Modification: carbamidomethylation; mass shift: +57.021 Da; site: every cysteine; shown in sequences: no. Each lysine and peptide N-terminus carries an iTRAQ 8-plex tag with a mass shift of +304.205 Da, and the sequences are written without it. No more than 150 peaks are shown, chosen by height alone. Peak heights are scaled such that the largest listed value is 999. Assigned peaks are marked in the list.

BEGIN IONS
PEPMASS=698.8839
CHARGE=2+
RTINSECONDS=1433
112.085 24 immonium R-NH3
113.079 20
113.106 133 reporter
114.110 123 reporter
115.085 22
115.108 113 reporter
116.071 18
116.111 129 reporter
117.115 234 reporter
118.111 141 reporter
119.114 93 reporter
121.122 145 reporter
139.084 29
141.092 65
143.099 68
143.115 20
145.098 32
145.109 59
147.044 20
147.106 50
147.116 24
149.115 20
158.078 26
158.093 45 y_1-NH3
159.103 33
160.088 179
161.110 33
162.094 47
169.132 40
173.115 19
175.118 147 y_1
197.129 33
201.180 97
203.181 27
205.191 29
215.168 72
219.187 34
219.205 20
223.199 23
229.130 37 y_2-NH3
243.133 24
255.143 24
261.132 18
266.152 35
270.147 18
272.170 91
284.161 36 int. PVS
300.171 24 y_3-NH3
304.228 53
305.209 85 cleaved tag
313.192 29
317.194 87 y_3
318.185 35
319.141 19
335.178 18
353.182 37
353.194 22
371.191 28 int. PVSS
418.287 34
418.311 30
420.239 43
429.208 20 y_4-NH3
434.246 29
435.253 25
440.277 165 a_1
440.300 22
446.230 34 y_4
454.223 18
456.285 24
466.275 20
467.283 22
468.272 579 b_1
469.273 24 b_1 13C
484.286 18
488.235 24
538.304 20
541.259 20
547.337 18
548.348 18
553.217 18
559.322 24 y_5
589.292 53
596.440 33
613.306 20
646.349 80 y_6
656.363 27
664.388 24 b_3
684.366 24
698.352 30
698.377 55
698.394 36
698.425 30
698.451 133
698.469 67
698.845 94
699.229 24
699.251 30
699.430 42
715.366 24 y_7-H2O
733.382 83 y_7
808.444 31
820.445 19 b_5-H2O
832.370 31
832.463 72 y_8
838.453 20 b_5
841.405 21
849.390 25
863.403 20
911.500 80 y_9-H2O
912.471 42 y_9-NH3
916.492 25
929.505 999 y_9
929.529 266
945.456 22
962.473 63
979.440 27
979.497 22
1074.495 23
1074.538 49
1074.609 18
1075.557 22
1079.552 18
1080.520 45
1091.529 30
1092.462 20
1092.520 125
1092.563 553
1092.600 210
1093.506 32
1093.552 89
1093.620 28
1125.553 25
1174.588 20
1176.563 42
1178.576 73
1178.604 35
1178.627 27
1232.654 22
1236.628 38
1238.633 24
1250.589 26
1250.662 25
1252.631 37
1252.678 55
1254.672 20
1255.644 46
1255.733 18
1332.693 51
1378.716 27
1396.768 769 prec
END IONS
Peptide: YPVSSIEAAR
Conf.: 0.99
Modifications: only the fixed ones
Molecular formula: C55[13C]7H101N16[15N]O19
Monoisotopic mass: 1395.7665 Da
Mass error: -9.5 ppm
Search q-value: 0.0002
From protein: Lamina-associated polypeptide 2, isoforms alpha/zeta (Tmpo, Q61033)
Organism: Mus musculus
Neutral mass: 1395.753 Da

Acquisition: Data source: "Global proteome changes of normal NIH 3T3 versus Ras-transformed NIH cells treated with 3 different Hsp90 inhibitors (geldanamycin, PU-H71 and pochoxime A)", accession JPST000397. The sample originates from Mus musculus. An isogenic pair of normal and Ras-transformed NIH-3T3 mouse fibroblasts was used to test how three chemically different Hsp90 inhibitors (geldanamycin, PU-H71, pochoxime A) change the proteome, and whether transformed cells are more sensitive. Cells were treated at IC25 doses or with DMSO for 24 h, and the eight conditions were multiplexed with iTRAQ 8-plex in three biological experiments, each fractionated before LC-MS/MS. Sample conditions: material: cultured fibroblast cells; time: 24 h treatment; medium: DMEM with 10% fetal bovine serum; mixed in run: normal NIH-3T3 and Ras-transformed NIH-3T3 cells treated with vehicle (DMSO), geldanamycin, PU-H71 or pochoxime A. The peptides come from proteins digested with trypsin. Instrument = TripleTOF 5600.